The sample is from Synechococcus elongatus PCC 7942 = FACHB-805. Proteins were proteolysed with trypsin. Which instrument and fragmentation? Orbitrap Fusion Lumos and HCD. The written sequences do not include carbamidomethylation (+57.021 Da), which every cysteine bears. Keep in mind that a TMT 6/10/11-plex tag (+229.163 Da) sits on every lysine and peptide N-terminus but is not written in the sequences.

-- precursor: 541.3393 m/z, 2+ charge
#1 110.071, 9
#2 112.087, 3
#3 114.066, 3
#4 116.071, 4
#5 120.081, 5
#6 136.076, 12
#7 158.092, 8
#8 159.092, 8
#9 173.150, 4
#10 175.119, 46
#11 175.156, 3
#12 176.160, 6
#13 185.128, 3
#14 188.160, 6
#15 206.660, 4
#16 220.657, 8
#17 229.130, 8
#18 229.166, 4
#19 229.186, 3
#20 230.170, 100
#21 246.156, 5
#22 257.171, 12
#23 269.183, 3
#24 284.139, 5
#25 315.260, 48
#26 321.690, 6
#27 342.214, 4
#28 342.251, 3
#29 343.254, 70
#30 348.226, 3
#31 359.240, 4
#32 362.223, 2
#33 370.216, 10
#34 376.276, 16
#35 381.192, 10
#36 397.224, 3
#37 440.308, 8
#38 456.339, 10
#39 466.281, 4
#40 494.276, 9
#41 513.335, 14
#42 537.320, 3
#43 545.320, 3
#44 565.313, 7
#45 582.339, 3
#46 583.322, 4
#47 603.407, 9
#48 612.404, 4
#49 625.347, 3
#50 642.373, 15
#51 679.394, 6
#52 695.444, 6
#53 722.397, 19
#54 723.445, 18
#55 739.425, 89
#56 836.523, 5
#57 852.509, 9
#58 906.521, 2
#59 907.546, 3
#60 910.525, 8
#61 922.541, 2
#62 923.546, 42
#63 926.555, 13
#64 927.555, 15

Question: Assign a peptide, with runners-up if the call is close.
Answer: LPPWLAR
Probability: 99%
Other candidates: n/a

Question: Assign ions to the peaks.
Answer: tag ion = 230.170; y6 = 739.425; b1 = 343.254; a1 = 315.260; y1 = 175.119; y6-NH3 = 722.397; b4 = 723.445; y5 = 642.373; PPW internal = 381.192; y6 2+ = 370.216; PPWL internal = 494.276; y1-NH3 = 158.092; immonium W = 159.092; y2-NH3 = 229.130; b2 = 440.308; PPWLA internal = 565.313; y5 2+ = 321.690; a4 = 695.444; b5 = 836.523; PW internal = 284.139; y2 = 246.156; y3-NH3 = 342.214; y3 = 359.240; y4 = 545.320; LA internal = 185.128; PWL internal = 397.224; immonium R-NH3 = 112.087; y5-NH3 = 625.347

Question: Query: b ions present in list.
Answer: b1, b2, b4 and b5.

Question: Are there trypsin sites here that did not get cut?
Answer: Zero missed sites.